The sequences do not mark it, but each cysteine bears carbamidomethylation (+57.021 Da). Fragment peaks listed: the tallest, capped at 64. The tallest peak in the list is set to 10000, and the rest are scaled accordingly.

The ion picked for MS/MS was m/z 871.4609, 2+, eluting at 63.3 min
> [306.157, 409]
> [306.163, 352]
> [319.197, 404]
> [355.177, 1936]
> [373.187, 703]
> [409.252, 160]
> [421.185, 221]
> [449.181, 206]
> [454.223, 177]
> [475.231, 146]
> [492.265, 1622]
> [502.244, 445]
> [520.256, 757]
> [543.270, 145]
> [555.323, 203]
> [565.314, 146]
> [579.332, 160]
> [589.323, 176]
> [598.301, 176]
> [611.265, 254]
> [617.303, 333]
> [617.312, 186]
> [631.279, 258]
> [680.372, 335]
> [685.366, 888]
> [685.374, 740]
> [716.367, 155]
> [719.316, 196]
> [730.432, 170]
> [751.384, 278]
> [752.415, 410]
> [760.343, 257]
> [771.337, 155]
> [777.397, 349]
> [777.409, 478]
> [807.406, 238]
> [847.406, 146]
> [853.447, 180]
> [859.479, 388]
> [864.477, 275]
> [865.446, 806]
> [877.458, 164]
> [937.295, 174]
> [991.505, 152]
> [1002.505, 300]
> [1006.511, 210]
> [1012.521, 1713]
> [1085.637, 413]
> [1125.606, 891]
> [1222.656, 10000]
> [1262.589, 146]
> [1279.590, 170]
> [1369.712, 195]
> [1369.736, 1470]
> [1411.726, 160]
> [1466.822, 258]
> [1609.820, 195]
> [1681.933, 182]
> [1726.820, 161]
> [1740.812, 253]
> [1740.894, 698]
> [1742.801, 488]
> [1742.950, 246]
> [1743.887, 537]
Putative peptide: VSWFPIFNATYQIR [0.99]
Molecular formula: C85H120N20O20 | Theoretical neutral mass: 1740.8988 Da | Bond coverage: 7 of 13 | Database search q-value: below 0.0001 | Measured neutral mass: 1740.907 Da
Explained peaks: 355.177 is b(3)-H2O, 373.187 is b(3), 421.185 is internal SWF, 502.244 is b(4)-H2O, 520.256 is b(4), 617.312 is b(5), 680.372 is y(5), 685.366 is y(11)^2+, 865.446 is y(7), 877.458 is b(7), 991.505 is b(8), 1012.521 is y(8), 1125.606 is y(9), 1222.656 is y(10), 1369.736 is y(11)

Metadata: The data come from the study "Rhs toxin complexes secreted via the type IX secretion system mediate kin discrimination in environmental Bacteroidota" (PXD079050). Sample origin: Chryseobacterium nematophagum. Experimental condition: material: culture supernatant (secreted proteins); genotype: wild type; time: overnight culture; extract: TCA precipitation. Protein digestion was performed with trypsin. Measurements were performed with timsTOF HT as the instrument.